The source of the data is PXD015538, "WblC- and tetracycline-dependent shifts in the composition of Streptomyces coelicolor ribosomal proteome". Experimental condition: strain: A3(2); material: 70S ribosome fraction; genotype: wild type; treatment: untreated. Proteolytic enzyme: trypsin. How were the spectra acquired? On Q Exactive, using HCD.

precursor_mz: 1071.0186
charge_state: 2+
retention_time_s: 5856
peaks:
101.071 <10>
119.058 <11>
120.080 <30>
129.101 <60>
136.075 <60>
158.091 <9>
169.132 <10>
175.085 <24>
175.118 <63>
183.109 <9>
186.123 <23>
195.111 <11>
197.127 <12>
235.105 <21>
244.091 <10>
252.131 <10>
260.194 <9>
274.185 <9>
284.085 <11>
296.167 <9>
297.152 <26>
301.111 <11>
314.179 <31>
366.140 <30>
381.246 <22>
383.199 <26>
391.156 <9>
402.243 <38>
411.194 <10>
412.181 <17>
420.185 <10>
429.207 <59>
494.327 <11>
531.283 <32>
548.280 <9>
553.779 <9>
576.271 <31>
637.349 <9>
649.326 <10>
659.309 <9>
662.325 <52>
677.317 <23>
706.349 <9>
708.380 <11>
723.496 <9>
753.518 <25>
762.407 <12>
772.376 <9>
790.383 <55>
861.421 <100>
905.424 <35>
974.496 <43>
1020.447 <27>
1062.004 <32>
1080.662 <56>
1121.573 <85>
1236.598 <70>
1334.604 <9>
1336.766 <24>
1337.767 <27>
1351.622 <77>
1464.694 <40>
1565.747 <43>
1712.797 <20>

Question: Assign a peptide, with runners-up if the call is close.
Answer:
1) KGQDFTLDDFLAQMEQVR (firm, 99%)

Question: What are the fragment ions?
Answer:
101.071  Imm-Q
120.080  Imm-F
158.091  y1-NH3
175.118  y1
186.123  b2
244.091  int. QD
274.185  y2
296.167  b3-H2O
297.152  b3-NH3
301.111  int. GQD
314.179  b3
391.156  int. QDF
402.243  y3
411.194  b4-H2O
412.181  b4-NH3
429.207  b4
531.283  y4
548.280  a5
576.271  b5
649.326  a6
659.309  b6-H2O
662.325  y5
677.317  b6
772.376  y6-H2O
790.383  y6
861.421  y7
905.424  b8
974.496  y8
1020.447  b9
1062.004  precursor-H2O++
1121.573  y9
1236.598  y10
1334.604  b12-NH3
1351.622  y11
1464.694  y12
1565.747  y13
1712.797  y14

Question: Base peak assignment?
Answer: Peak m/z 861.421 -> y7: the last 7 residues (AQMEQVR), charge 1+.

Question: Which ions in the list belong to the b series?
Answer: b2, b3, b4, b5, b6, b8 and b9.

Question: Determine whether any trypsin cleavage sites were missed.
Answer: 1: after K1.